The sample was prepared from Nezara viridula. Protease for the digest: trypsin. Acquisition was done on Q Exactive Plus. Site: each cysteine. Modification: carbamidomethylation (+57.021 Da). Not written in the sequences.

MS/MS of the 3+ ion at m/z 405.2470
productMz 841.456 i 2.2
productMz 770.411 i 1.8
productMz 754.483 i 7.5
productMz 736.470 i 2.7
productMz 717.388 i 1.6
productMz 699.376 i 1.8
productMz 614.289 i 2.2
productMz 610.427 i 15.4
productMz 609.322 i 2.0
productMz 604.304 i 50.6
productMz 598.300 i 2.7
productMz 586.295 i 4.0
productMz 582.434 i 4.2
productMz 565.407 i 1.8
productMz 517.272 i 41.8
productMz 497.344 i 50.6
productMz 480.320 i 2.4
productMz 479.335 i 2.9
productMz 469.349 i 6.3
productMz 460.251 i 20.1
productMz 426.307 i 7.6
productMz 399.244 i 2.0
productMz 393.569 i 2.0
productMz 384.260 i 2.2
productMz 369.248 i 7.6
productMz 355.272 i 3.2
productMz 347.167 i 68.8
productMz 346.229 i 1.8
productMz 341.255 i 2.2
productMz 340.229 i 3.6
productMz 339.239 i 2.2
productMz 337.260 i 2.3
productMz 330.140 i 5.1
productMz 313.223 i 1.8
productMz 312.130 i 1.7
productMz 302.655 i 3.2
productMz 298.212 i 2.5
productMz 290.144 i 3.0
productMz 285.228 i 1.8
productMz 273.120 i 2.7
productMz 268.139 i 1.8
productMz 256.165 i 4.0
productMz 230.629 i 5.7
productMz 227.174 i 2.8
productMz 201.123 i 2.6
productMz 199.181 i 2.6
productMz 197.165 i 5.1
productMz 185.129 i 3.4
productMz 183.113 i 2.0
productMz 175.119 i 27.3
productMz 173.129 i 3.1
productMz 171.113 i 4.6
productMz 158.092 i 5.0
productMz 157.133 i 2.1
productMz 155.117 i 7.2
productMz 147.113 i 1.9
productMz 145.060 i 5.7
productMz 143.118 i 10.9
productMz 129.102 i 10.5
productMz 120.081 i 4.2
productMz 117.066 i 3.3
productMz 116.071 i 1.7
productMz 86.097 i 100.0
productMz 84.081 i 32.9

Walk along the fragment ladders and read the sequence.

With m/z 405.2470 and charge 3+, the precursor has a neutral mass of 1212.719 Da.

From a start of water plus a proton (19.018), the y ions read from the C-terminal end:
y1 175.119: +156.101 = R
y2 290.144: +115.025 = D
y3 347.167: +57.023 = G
y4 460.251: +113.084 = L/I
y5 517.272: +57.021 = G
y6 604.304: +87.032 = S
y7 717.388: +113.084 = L/I
Spacing between the final y ion and MH+: 496.34 = an open gap

From a start of one proton (1.007), the b ions read from the N-terminal end:
b? 355.272: +354.265 = an open gap
b? 426.307: +71.035 = A
b? 497.344: +71.037 = A
b? 610.427: +113.083 = L/I
b? 754.483: +144.056 = perhaps G + S (order unknown)

Result: [354.265]AALSGLGDR, incomplete where a mass is shown. L is written for L/I.

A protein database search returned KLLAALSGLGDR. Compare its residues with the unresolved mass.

Gap 354.265 -> KLL (354.263)
Its calculated mass is 1212.719 Da, and the precursor gives 1212.719.

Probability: 0.99
Matched peaks:
m/z 175.12: y1
m/z 290.14: y2
m/z 347.17: y3
m/z 460.25: y4
m/z 230.63: y4++
m/z 517.27: y5
m/z 604.30: y6
m/z 302.66: y6++
m/z 717.39: y7
m/z 355.27: b3
m/z 426.31: b4
m/z 497.34: b5
m/z 610.43: b6
m/z 754.48: b8
m/z 158.09: y1-NH3
m/z 273.12: y2-NH3
m/z 330.14: y3-NH3
m/z 586.30: y6-H2O
m/z 699.38: y7-H2O
m/z 770.41: y8-H2O
m/z 841.46: y9-H2O
m/z 337.26: b3-H2O
m/z 479.34: b5-H2O
m/z 480.32: b5-NH3
m/z 340.23: b7-H2O++
m/z 736.47: b8-H2O
m/z 469.35: a5
m/z 582.43: a6
m/z 399.24: precursor-H2O+++
m/z 117.07: int. SG-CO
m/z 143.12: int. GL-CO
m/z 145.06: int. SG
m/z 157.13: int. LA-CO
m/z 171.11: int. GL
m/z 173.13: int. LS-CO
m/z 183.11: int. LS-H2O
m/z 185.13: int. LA
m/z 199.18: int. LL-CO
m/z 201.12: int. LS
m/z 227.17: int. LL
m/z 256.17: int. LAA
m/z 298.21: int. LLA
m/z 369.25: int. LLAA
m/z 84.08: imm(K-NH3)
m/z 86.10: imm(L/I)